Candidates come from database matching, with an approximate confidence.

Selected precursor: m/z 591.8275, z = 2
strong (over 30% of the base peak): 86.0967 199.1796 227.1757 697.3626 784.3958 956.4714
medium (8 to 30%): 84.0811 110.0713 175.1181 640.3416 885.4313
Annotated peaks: [(175.1181, "y1"), (640.3416, "y6"), (697.3626, "y7"), (784.3958, "y8"), (956.4714, "y10"), (227.1757, "b2"), (199.1796, "a2"), (86.0967, "L/I immonium")]
Call: LLATSGPAPAER 0.99
Formula: C51H87N15O17
Error: +0.0 ppm
Matched intensity: 86%
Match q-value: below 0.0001
Neutral mass: 1181.640 Da
Residues whose order the peaks leave open: A3-T4, P7-E11

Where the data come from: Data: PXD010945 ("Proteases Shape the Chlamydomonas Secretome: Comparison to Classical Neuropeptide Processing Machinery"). In terms of species, the sample is from Chlamydomonas reinhardtii. The sample: material: soluble secretome of mating gametes; extract: SDS-PAGE gel slice, tryptic digest. Proteins were subjected to digestion with trypsin. Data were collected on Orbitrap Fusion.